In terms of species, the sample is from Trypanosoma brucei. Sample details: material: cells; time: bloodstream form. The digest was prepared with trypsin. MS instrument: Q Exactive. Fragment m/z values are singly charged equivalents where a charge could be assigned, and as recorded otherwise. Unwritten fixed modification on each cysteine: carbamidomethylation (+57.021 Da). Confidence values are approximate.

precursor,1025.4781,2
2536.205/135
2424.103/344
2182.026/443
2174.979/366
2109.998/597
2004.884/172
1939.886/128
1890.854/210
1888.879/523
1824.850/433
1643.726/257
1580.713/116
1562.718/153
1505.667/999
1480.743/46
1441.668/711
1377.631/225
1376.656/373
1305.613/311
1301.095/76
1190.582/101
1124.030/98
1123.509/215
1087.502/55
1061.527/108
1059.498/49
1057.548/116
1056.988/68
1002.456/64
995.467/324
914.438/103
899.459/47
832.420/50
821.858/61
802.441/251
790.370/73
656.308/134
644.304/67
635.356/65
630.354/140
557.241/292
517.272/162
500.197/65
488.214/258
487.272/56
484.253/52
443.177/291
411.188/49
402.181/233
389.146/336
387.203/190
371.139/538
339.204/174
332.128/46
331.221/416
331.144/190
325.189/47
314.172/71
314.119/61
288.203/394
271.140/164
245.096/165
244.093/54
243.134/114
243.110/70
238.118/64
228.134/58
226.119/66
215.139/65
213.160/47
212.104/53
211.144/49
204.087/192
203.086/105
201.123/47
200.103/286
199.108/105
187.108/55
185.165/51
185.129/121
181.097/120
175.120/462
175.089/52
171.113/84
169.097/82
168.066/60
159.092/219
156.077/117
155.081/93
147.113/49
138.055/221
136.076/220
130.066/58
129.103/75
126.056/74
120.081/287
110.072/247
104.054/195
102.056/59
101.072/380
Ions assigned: 175.12 (y1 +R), 288.20 (y2 +L), 517.27 (y4 +ND), 630.35 (y5 +L), 802.44 (y7 +TA), 1061.53 (y9 +CV), 1190.58 (y10 +E), 1305.61 (y11 +D), 1376.66 (y12 +A), 1562.72 (y14 +SV), 245.10 (b2 +[+42.0106]-AM), 332.13 (b3 +S), 389.15 (b4 +G), 488.21 (b5 +V), 644.30 (y11-H2O++), 314.12 (b3-H2O), 371.14 (b4-H2O), 557.24 (b6-H2O), 656.31 (b7-H2O), 102.06 (Imm-E), 104.05 (Imm-M)
Possible identities:
1. [+42.0106]-AMSGVSVADECVTALNDLR (0.99)
Molecular formula: C83H140N24O32S2 | Calculated monoisotopic mass: 2048.9507 Da | Share of listed intensity explained: 26% | Bond coverage: 13 of 18 | Source protein: Cofilin/actin depolymerizing factor, putative (Tb03.5L5.210, Q580V7) | Residues: 2-20 | Protein's organism: Trypanosoma brucei | Order taken from the database: A1-M2, S6-V7, C11-V12, T13-A14, N16-D17